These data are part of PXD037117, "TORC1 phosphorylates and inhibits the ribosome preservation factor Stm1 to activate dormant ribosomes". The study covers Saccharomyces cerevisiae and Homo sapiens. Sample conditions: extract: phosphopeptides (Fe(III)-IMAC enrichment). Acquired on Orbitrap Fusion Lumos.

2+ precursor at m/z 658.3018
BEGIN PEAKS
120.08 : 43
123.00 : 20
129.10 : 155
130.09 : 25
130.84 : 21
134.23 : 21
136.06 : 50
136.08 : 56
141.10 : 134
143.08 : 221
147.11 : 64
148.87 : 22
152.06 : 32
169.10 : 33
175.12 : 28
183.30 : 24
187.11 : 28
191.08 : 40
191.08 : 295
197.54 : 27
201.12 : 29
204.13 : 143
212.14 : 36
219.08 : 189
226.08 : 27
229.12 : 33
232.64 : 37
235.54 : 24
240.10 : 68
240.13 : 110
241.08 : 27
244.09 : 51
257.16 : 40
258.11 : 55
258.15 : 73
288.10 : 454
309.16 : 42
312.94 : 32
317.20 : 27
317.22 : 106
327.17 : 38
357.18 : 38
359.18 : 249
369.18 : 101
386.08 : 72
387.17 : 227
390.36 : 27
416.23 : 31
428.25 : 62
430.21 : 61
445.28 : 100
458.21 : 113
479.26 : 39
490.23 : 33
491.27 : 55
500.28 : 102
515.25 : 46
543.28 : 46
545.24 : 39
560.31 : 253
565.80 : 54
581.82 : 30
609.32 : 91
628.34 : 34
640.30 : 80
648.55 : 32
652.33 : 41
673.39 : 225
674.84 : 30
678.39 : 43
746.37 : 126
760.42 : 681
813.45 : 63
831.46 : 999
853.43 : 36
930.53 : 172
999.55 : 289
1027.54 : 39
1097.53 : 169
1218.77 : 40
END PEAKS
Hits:
- SMS(+79.97)VASLDQLGK [very strong]
Chemical formula: C51H91N14O22PS; Explained intensity: 70%; Bond coverage: 10 of 11
Assigned peaks: 147.11: y1; 204.13: y2; 317.22: y3; 445.28: y4; 560.31: y5; 673.39: y6; 760.42: y7; 831.46: y8; 416.23: y8++; 930.53: y9; 1097.53: y10; 219.08: b2; 386.08: b3; 129.10: y1-H2O; 130.09: y1-NH3; 187.11: y2-NH3; 428.25: y4-NH3; 543.28: y5-NH3; 813.45: y8-H2O; 999.55: y10-H3PO4; 500.28: y10-H3PO4++; 565.80: y11-H3PO4++; 288.10: b3-H3PO4; 387.17: b4-H3PO4; 458.21: b5-H3PO4; 545.24: b6-H3PO4; 191.08: a2; 609.32: precursor-H3PO4++; 201.12: int. SL; 229.12: int. LD; 240.13: int. VAS-H2O; 244.09: int. DQ; 258.15: int. VAS; 357.18: int. LDQ